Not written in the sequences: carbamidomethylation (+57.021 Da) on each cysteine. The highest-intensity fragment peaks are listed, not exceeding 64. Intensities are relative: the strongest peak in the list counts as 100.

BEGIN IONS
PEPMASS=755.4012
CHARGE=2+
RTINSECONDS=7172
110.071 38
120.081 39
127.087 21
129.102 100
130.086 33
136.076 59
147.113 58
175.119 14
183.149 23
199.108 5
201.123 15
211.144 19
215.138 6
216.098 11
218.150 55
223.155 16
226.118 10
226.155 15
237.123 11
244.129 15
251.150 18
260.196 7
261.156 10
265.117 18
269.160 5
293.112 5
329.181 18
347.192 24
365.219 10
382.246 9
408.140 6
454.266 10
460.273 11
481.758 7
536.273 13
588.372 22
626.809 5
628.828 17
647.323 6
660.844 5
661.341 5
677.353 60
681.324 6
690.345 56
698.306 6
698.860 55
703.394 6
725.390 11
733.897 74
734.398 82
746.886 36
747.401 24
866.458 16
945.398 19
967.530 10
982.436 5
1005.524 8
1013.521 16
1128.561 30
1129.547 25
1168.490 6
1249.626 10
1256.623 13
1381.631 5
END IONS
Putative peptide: (+43.01)-LPKDFYDKIEAK, 0.99
Modifications: carbamylation on the N-terminus
Precursor mass error: +0.2 ppm
Matched intensity: 48%
Bond coverage: 11 of 11
Source protein: Cytoskeleton-associated protein 5 (CKAP5, Q14008)
Position in protein: 280-291
Species: Homo sapiens
Precursor neutral mass: 1508.788 Da
Interpreted peaks: 147.113 [y1], 218.150 [y2], 347.192 [y3], 460.273 [y4], 588.372 [y5], 703.394 [y6], 866.458 [y7], 1013.521 [y8], 1128.561 [y9], 628.828 [y10++], 677.353 [y11++], 382.246 [b3], 130.086 [y1-NH3], 201.123 [y2-NH3], 329.181 [y3-H2O], 365.219 [b3-NH3], 129.102 [a1], 226.155 [a2], 746.886 [precursor-NH3++], 244.129 [KD internal], 120.081 [imm(F)], 136.076 [imm(Y)]

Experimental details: Organism: Homo sapiens. Sample details: strain: LoVo. Digest: trypsin. Method used for fragmentation: HCD.